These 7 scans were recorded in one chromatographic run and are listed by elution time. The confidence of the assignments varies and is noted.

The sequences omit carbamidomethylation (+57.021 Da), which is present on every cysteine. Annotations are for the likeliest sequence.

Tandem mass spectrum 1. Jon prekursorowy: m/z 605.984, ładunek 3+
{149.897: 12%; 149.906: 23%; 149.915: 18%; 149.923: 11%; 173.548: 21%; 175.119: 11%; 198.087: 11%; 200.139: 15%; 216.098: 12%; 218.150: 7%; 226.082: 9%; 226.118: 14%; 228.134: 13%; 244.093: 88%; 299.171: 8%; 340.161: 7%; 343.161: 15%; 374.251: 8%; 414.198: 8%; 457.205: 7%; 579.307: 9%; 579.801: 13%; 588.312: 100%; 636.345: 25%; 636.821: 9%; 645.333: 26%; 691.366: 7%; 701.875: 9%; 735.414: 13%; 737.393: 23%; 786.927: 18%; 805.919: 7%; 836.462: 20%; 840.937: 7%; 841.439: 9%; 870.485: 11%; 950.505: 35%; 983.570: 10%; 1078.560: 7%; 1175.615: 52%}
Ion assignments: 175.119 y1 +R, 374.251 y3 +AK, 636.345 y5 +FD, 735.414 y6 +V, 836.462 y7 +T, 950.505 y8 +N, 1078.560 y9 +Q, 1175.615 y10 +P, 588.312 y10^2, 645.333 y11^2 +N, 701.875 y12^2 +L, 737.393 y13^2 +A, 786.927 y14^2 +V, 244.093 b2 +N(deam)Q, 343.161 b3 +V, 414.198 b4 +A, 579.307 y10-H2O^2, 579.801 y10-NH3^2, 636.821 y11-NH3^2, 226.082 b2-H2O, 216.098 a2, 200.139 int. AK, 226.118 int. PQ, 228.134 int. QV, 299.171 int. QVA, 340.161 int. NPQ
Candidate peptides:
1. N(deam)QVALNPQNTVFDAKR: favoured, 75%
2. NQ(deam)VALNPQNTVFDAKR: outside chance, 25%
The fragments leave the site open.
Observed mass: 1814.930 Da

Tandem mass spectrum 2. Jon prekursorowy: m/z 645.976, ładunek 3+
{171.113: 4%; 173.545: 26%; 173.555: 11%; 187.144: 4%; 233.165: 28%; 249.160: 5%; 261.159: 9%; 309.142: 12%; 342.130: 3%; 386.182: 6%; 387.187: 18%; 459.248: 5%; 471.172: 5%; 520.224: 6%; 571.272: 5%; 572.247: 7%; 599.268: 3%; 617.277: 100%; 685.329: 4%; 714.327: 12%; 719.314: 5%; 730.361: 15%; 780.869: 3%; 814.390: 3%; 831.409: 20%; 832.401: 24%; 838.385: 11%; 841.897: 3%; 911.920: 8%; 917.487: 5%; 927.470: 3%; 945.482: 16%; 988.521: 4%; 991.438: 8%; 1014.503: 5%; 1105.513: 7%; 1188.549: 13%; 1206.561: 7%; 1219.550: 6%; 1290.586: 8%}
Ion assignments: 520.224 y4, 617.277 y5 +P, 309.142 y5^2, 730.361 y6 +L, 831.409 y7 +T, 991.438 y8 +C, 1219.550 y10 +DI, 1290.586 y11 +A, 714.327 y12^2 +H, 838.385 y14^2 +TF, 911.920 y15^2 +F, 261.159 b2 +LF, 832.401 b7, 945.482 b8 +I, 1105.513 b9 +C, 1206.561 b10 +T, 387.187 y3-H2O, 599.268 y5-H2O, 814.390 b7-H2O, 927.470 b8-H2O, 1188.549 b10-H2O, 233.165 a2, 917.487 a8, 342.130 int. PDT(fo), 386.182 int. TFH, 471.172 int. PDT(fo)E
Candidate peptides:
1. LFTFHADICTLPDT(fo)EK: probable, 85%
Monoisotopic mass: 1934.9084 Da
Observed mass: 1934.906 Da

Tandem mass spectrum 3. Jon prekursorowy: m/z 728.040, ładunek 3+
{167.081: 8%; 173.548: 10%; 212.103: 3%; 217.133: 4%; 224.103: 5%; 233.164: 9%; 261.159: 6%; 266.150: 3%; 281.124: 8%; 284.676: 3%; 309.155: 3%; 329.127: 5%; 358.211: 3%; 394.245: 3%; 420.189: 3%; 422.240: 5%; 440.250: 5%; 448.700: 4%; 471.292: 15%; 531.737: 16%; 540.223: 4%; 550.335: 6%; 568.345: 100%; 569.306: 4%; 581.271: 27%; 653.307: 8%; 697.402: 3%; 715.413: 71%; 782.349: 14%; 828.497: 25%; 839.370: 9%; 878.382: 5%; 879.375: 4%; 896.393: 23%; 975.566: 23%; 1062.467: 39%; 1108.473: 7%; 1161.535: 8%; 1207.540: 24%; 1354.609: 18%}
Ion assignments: 471.292 y4, 568.345 y5 +P, 284.676 y5^2, 715.413 y6 +F, 358.211 y6^2, 828.497 y7 +I, 975.566 y8 +F, 329.127 b3 +CPA, 540.223 b5 +PN, 653.307 b6 +L, 782.349 b7 +E, 839.370 b8 +G, 896.393 b9 +G, 1108.473 b11 +PS(fo), 1207.540 b12 +V, 1354.609 b13 +F, 878.382 b9-H2O, 212.103 int. PN, 233.164 int. FI-CO, 261.159 int. FI, 266.150 int. PAP, 309.155 int. PPN, 422.240 int. PPNI
Candidate peptides:
1. CPAPNLEGGPS(fo)VFIFPPNIK: probable, 85%
Monoisotopic mass: 2181.0929 Da
Observed mass: 2181.098 Da

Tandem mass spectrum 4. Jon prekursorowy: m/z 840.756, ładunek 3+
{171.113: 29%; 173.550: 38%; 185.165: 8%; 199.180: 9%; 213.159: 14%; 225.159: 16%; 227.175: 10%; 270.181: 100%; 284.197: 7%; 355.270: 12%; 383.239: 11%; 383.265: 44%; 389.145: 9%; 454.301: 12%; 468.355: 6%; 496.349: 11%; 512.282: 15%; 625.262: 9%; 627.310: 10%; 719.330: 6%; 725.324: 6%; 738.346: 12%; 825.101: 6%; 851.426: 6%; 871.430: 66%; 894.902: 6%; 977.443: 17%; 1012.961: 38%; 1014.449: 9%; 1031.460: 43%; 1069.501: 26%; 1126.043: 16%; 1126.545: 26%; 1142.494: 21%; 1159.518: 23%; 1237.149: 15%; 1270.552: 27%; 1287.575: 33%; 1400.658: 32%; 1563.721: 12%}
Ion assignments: 383.239 y3 +HVK, 512.282 y4 +E, 627.310 y5 +D, 871.430 y7 +PF, 1031.460 y8 +C, 1159.518 y9 +Q, 1287.575 y10 +Q, 1400.658 y11 +L, 1563.721 y12 +Y, 977.443 y15^2 +FS(fo)Q, 1012.961 y16^2 +A, 1069.501 y17^2 +I, 1126.043 y18^2 +L, 171.113 b2 +GL, 270.181 b3 +V, 383.265 b4 +L, 496.349 b5 +I, 1142.494 y9-NH3, 1270.552 y10-NH3, 894.902 y14-H2O^2, 355.270 a4, 468.355 a5, 185.165 int. LV-CO, 199.180 int. LI-CO, 213.159 int. LV, 227.175 int. LI, 725.324 int. PFDEHV, 1126.545 y18^2 13C
Candidate peptides:
1. GLVLIAFS(fo)QYLQQCPFDEHVK: probable, 85%
Monoisotopic mass: 2519.2519 Da
Observed mass: 2519.246 Da

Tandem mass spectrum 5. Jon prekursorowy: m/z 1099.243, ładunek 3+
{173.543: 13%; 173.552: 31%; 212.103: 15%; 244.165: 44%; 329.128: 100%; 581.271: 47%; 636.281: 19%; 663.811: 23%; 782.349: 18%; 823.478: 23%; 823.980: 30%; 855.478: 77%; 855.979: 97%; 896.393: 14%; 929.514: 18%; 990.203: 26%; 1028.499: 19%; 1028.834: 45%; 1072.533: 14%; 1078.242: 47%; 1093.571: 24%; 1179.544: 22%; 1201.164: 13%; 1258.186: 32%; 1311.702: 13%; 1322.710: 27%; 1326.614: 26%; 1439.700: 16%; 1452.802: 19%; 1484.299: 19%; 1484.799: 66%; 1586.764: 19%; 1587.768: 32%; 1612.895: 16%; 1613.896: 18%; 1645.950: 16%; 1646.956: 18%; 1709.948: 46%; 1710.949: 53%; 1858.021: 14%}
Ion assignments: 244.165 y2 +PK, 1612.895 y14, 1709.948 y15 +P, 855.478 y15^2, 1484.299 y27^2, 329.128 b3 +CPA, 782.349 b7, 896.393 b9 +GG, 1179.544 b12 +PSV, 1326.614 b13 +F, 1439.700 b14 +I, 1586.764 b15 +F, 1645.950 y15-CH4SO, 823.478 y15-CH4SO^2, 636.281 b6-NH3, 1093.571 precursor-NH3^3, 212.103 int. GGP, 823.980 y15-CH4SO^2 13C, 855.979 y15^2 13C, 1484.799 y27^2 13C, 1587.768 b15 13C, 1613.896 y14 13C, 1646.956 y15-CH4SO 13C, 1710.949 y15 13C
Candidate peptides:
1. CPAPNLEGGPSVFIFPPNIKDVLM(ox)IS(fo)LTPK: outside chance, 15%
2. CPAPNLEGGPSVFIFPPNIK(fo)DVLM(ox)ISLTPK: outside chance, 10%
3. CPAPNLEGGPSVFIFPPNIKDVLM(ox)ISLT(fo)PK: outside chance, 10%
The fragments leave the site open.
Observed mass: 3294.707 Da

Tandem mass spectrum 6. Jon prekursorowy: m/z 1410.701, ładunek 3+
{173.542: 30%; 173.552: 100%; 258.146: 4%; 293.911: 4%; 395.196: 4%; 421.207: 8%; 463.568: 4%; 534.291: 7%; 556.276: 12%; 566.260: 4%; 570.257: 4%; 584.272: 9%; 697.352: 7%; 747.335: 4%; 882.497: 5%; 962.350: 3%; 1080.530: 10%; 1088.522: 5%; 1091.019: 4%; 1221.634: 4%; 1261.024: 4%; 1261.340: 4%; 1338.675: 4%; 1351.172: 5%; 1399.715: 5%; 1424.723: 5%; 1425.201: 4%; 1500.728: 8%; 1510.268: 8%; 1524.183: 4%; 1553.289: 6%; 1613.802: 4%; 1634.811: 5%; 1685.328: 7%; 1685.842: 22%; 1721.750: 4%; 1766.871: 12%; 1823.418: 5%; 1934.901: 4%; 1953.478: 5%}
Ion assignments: 570.257 y4, 1500.728 y12, 1613.802 y13 +L, 1221.634 y20^2, 1351.172 y22^2 +CV, 1424.723 y23^2 +F, 1553.289 y26^2 +SGL, 1634.811 y27^2 +Y, 1685.328 y28^2 +T, 1766.871 y29^2 +Y, 1823.418 y30^2 +I, 584.272 b5, 697.352 b6 +I, 566.260 b5-H2O, 556.276 a5, 258.146 int. SGL, 421.207 int. YSGL, 1685.842 y28^2 13C
Candidate peptides:
1. YYSGLIYTYSGLFCVVINPYKNLPIYSEEIVEMYK as its M+1 isotope: probable, 90%
Monoisotopic mass: 4228.0829 Da
Observed mass: 4229.081 Da (M+1 peak)

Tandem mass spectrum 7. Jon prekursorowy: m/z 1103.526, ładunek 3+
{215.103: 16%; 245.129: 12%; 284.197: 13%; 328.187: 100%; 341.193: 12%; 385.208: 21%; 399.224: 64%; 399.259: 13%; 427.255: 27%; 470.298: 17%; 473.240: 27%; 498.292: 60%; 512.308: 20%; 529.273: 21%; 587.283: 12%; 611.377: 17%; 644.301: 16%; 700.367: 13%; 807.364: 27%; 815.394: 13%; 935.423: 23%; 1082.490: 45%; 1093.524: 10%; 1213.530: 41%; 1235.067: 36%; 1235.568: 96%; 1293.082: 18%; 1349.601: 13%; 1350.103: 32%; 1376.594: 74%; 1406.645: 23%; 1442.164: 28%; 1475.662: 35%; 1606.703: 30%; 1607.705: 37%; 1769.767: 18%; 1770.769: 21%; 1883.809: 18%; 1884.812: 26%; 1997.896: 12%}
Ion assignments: 341.193 y3 +HGK, 529.273 y5 +ST, 644.301 y6 +D, 807.364 y7 +Y, 935.423 y8 +Q, 1082.490 y9 +F, 1213.530 y10 +M, 1376.594 y11 +Y, 1475.662 y12 +V, 1606.703 y13 +M, 1769.767 y14 +Y, 1883.809 y15 +N, 1235.067 y20^2, 1349.601 y22^2 +ND, 328.187 b3 +VEV, 427.255 b4 +V, 498.292 b5 +A, 611.377 b6 +I, 399.259 a4, 470.298 a5, 245.129 int. PF, 284.197 int. VAI, 399.224 int. EVVA, 473.240 int. DPFI, 700.367 int. PFIDLN, 1235.568 y20^2 13C, 1350.103 y22^2 13C, 1607.705 y13 13C, 1770.769 y14 13C, 1884.812 y15 13C
Candidate peptides:
1. VEVVAINDPFIDLNYMVYMFQYDSTHGK: favoured, 75%
Observed mass: 3307.556 Da

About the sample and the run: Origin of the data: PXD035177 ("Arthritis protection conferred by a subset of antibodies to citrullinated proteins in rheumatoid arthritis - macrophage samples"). Derived from Mus musculus. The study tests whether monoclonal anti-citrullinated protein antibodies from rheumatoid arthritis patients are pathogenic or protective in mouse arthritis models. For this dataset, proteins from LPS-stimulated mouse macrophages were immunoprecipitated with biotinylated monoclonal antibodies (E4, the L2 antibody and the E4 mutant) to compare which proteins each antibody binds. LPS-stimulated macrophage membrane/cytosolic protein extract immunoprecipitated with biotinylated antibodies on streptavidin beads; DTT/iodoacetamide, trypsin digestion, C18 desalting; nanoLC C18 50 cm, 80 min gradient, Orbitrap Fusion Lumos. Recorded for this sample: material: macrophage protein extract; treatment: LPS stimulation overnight; dose: 500 ng/ml LPS; extract: immunoprecipitation with biotinylated monoclonal antibody. Digested with trypsin. Acquisition details: instrument Orbitrap Fusion Lumos, fragmentation HCD.